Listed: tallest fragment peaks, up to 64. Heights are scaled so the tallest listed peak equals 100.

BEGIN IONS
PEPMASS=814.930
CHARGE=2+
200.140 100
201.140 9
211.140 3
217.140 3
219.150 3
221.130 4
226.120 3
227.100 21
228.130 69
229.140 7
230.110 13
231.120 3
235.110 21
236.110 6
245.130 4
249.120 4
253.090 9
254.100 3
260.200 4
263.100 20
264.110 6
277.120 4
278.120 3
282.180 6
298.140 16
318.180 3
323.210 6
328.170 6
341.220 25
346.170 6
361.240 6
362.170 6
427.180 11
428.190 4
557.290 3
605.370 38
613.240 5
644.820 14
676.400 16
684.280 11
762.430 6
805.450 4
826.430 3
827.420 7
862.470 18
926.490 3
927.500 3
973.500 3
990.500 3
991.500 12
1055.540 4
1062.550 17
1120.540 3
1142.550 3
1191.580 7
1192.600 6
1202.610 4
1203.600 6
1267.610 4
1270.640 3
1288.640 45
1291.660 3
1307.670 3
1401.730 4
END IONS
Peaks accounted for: 260.200 is y(2), 361.240 is y(3), 605.370 is y(5), 676.400 is y(6), 805.450 is y(7), 862.470 is y(8), 991.500 is y(9), 1062.550 is y(10), 1191.580 is y(11), 1288.640 is y(12), 644.820 is y(12)++, 1401.730 is y(13), 228.130 is b(2), 341.220 is b(3), 973.500 is y(9)-H2O, 1270.640 is y(12)-H2O, 323.210 is b(3)-H2O, 200.140 is a(2), 245.130 is internal-PF, 298.140 is internal-PEA, 427.180 is internal-PEAE
Likeliest peptide: NILPEAEGEAPFTLK (99%)
Mods: none; Monoisotopic mass: 1627.8457 Da; Intensity explained: 62%; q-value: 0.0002; Peptide ends: one end was not made by the enzyme; Stretches of unproven order: N1-I2, P11-F12, L14-K15

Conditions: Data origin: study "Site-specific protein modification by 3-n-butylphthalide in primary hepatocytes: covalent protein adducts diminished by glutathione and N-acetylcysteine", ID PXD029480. The sample was taken from Rattus norvegicus. Protease for the digest: trypsin. Run on Q Exactive HF-X.